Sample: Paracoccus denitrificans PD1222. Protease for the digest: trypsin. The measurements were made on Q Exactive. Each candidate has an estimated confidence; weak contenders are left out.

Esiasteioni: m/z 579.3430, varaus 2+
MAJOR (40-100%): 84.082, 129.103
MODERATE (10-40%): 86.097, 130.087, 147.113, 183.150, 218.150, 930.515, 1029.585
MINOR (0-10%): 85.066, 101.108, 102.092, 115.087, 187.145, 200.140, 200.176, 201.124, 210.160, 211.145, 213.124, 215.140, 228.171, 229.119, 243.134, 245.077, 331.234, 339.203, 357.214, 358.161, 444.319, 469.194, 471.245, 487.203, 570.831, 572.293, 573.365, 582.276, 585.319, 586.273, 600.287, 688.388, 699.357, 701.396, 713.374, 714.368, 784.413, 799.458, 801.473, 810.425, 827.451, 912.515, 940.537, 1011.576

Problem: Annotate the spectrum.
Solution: 147.113: y1, 218.150: y2, 331.234: y3, 444.319: y4, 573.365: y5, 688.388: y6, 801.473: y7, 930.515: y8, 1029.585: y9, 228.171: b2, 357.214: b3, 585.319: b5, 714.368: b6, 827.451: b7, 940.537: b8, 1011.576: b9, 129.103: y1-H2O, 130.087: y1-NH3, 200.140: y2-H2O, 201.124: y2-NH3, 210.160: b2-H2O, 211.145: b2-NH3, 339.203: b3-H2O, 810.425: b7-NH3, 101.108: a1, 200.176: a2, 799.458: a7, 570.831: prec-NH3 2+, 215.140: int. EL-CO, 229.119: int. VE, 243.134: int. EL, 245.077: int. DE, 358.161: int. ELD, 471.245: int. LDEL, 487.203: int. ELDE, 84.082: K-NH3 immonium, 86.097: L/I immonium

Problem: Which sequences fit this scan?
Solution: KVELDELLAK - 99%

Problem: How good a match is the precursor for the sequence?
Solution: The calculated value is m/z 579.3424, and the resulting error is +1.0 ppm.

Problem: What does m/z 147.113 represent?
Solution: The peak at m/z 147.113 comes from y1, that is, the last residue (K), charge 1+.